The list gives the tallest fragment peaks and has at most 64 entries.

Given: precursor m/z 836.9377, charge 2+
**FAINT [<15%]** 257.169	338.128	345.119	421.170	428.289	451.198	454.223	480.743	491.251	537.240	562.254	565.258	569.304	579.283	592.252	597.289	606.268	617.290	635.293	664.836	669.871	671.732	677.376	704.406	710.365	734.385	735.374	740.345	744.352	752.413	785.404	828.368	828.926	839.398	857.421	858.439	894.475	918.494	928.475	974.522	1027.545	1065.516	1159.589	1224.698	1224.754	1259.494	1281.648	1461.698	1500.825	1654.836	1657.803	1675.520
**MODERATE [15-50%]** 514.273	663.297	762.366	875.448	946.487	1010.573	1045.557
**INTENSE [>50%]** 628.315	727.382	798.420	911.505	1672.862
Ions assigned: 514.273 = y4, 628.315 = y5, 727.382 = y6, 798.420 = y7, 911.505 = y8, 1010.573 = y9, 1224.698 = y10, 677.376 = y11^2, 1500.825 = y12, 663.297 = b5, 762.366 = b6, 875.448 = b7, 946.487 = b8, 1045.557 = b9, 1159.589 = b10, 894.475 = y8-17, 744.352 = b6-18, 928.475 = b8-18, 1027.545 = b9-18, 918.494 = a8, 1672.862 = precursor, 491.251 = int FEK[hydroxyisobutyryl]
Putative peptide: GDFEK[hydroxyisobutyryl]VLAVNPQNR - 90%
PTMs: hydroxyisobutyrylation on K5; Monoisotopic mass: 1671.8580 Da; Explained intensity: 85%; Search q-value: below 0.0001; Organism: Mus musculus; Measured neutral mass: 1671.861 Da; Residues whose order the peaks leave open: G1-D2, P11-R14

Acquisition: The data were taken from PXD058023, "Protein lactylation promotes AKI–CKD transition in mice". Organism(s): Mus musculus. Sample details: material: kidney. For digestion, trypsin was used. Instrument of acquisition: timsTOF Pro. Peaks come from MaxQuant's processed lists, in which most multiply charged fragments are given as 1+.